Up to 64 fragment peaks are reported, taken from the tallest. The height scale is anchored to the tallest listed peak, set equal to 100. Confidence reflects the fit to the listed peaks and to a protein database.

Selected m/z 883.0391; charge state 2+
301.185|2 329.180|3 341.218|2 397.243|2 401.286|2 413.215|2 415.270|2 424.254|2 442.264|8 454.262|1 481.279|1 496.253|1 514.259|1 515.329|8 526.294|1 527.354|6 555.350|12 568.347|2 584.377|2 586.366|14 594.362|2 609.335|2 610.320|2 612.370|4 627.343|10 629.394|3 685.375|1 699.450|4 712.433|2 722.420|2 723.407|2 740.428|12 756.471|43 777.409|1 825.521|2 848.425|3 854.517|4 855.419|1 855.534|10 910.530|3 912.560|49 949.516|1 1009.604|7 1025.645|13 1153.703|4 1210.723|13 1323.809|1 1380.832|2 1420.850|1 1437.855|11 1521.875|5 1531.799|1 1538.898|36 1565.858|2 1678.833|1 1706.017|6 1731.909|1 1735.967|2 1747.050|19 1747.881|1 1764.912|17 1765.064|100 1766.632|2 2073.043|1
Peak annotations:
m/z 401.286: y3+ +LLR
m/z 515.329: y4+ +N
m/z 586.366: y5+ +A
m/z 699.450: y6+ +L
m/z 756.471: y7+ +G
m/z 855.534: y8+ +V
m/z 912.560: y9+ +G
m/z 1025.645: y10+ +L
m/z 1153.703: y11+ +Q
m/z 1210.723: y12+ +G
m/z 1323.809: y13+ +L
m/z 1380.832: y14+ +G
m/z 1437.855: y15+ +G
m/z 1538.898: y16+ +T
m/z 442.264: b5+
m/z 555.350: b6+ +L
m/z 612.370: b7+ +G
m/z 740.428: b8+ +Q
m/z 910.530: b10+ +LG
m/z 1009.604: b11+ +V
m/z 1521.875: y16-NH3+
m/z 424.254: b5-H2O+
m/z 594.362: b7-H2O+
m/z 722.420: b8-H2O+
m/z 723.407: b8-NH3+
m/z 527.354: a6+
m/z 584.377: a7+
m/z 712.433: a8+
m/z 1765.064: parent+
m/z 329.180: int ITGG
m/z 341.218: int NLL
What it could be:
- LITGGLGQLGVGLANLLR (99%)
Calculated monoisotopic mass: 1764.0622 Da
Intensity explained: 79%
From protein: L-threonine 3-dehydrogenase, mitochondrial (Tdh, Q8K3F7)
Observed mass: 1764.064 Da
Termini: one end was not made by the enzyme

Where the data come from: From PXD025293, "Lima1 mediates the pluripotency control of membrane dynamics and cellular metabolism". Derived from Mus musculus. Sample conditions: treatment: proximity-dependent biotinylation of Lima1 interactors; extract: anti-biotin antibody enrichment of biotinylated peptides. Digestion protease: trypsin. Instrument for these spectra: timsTOF Pro. Peaks come from MaxQuant's processed lists, in which most multiply charged fragments are given as 1+.